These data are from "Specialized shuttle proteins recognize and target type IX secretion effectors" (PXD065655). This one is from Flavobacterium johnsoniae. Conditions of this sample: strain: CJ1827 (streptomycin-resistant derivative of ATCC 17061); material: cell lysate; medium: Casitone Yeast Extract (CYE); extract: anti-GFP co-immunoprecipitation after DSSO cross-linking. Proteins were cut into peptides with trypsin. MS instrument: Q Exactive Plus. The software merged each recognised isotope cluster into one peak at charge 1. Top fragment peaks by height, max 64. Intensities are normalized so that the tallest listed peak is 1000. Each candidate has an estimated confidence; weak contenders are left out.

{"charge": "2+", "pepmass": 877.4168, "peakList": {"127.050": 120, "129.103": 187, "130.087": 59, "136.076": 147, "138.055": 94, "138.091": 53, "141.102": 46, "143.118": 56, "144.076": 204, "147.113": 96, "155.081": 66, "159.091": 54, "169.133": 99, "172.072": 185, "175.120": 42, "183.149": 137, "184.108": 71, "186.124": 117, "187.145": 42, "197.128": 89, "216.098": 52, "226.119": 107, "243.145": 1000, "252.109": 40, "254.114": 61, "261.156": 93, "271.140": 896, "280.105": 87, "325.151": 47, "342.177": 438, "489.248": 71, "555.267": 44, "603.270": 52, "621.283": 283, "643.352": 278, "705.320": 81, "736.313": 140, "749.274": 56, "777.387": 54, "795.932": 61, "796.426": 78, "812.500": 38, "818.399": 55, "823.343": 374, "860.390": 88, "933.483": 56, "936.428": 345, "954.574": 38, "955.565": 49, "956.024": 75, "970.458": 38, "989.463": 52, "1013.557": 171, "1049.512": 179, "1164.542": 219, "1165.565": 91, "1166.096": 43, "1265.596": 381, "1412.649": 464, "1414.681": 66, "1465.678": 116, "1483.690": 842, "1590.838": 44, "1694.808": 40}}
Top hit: (cam)-NVAFTDILSDGSSENK [0.85] / anything else [0.15]
Calculated monoisotopic mass: 1752.8166 Da
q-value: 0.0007
Residues the ladder does not order: G11-E14
Peak assignments: [(129.10, "y1-H2O"), (130.09, "y1-NH3"), (144.08, "a1"), (147.11, "y1"), (172.07, "b1"), (243.15, "a2"), (254.11, "b2-NH3"), (261.16, "y2"), (271.14, "b2"), (325.15, "b3-NH3"), (342.18, "b3"), (489.25, "b4"), (603.27, "y6-H2O"), (621.28, "y6"), (705.32, "b6"), (736.31, "y7"), (818.40, "b7"), (823.34, "y8"), (936.43, "y9"), (1049.51, "y10"), (1164.54, "y11"), (1265.60, "y12"), (1412.65, "y13"), (1465.68, "y14-H2O"), (1483.69, "y14")]